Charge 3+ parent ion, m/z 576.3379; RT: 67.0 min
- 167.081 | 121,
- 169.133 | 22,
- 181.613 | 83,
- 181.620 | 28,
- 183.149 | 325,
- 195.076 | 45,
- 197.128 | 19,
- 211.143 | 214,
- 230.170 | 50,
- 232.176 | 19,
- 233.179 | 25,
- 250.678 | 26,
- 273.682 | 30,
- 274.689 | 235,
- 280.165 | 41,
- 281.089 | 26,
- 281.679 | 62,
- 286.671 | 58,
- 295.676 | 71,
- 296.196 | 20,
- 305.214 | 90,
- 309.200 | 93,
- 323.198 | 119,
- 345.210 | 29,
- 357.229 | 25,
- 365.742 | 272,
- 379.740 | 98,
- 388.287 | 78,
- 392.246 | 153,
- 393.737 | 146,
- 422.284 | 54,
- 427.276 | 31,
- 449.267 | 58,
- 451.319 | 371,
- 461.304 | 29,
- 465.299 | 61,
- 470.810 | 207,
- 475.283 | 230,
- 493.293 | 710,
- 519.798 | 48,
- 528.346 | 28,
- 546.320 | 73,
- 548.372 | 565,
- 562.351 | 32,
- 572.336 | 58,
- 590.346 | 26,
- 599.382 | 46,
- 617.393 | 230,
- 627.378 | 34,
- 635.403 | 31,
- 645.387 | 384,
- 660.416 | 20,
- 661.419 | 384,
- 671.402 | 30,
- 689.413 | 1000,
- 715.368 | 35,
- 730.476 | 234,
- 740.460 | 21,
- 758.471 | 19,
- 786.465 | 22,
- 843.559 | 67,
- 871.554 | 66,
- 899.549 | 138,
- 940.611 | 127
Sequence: [TMTpro]-STPVPLIS[Phospho]PK[TMTpro] - almost certain
Modified residues: a TMTpro tag on the N-terminus, phosphorylation on S8 and a TMTpro tag on K10; Bond coverage: 9 of 9; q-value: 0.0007; Source protein: MYND-type zinc finger-containing chromatin reader ZMYND8 (ZMYND8, Q9ULU4); Position in protein: 540-549; Observed mass: 1725.992 Da; Peptide ends: one end was not made by the enzyme; Residues the ladder does not order: none
Interpreted peaks: [(169.13, "internal-PV-CO"), (183.15, "internal-PL-CO"), (197.13, "internal-PV"), (211.14, "internal-PL"), (274.69, "y2^2+"), (281.09, "internal-IS[Phospho]"), (305.21, "tag ion"), (309.20, "y3-H3PO4^2+"), (365.74, "y4-H3PO4^2+"), (392.25, "b1"), (422.28, "y5-H3PO4^2+"), (451.32, "y1"), (465.30, "a2"), (470.81, "y6-H3PO4^2+"), (475.28, "b2-H2O"), (493.29, "b2"), (519.80, "y6^2+"), (548.37, "y2"), (562.35, "a3"), (572.34, "b3-H2O"), (590.35, "b3"), (617.39, "y3-H3PO4"), (661.42, "a4"), (671.40, "b4-H2O"), (689.41, "b4"), (715.37, "y3"), (730.48, "y4-H3PO4"), (758.47, "a5"), (786.47, "b5"), (843.56, "y5-H3PO4"), (871.55, "a6"), (899.55, "b6"), (940.61, "y6-H3PO4")]

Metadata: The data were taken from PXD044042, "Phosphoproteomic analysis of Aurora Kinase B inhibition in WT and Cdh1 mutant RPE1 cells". Species sampled: Homo sapiens. Conditions of this sample: strain: RPE1; material: cells; tmt mix: wild type and Cdh1 mutant, barasertib and untreated. The peptides result from digestion with trypsin. How were the spectra acquired? On Orbitrap Eclipse, using HCD.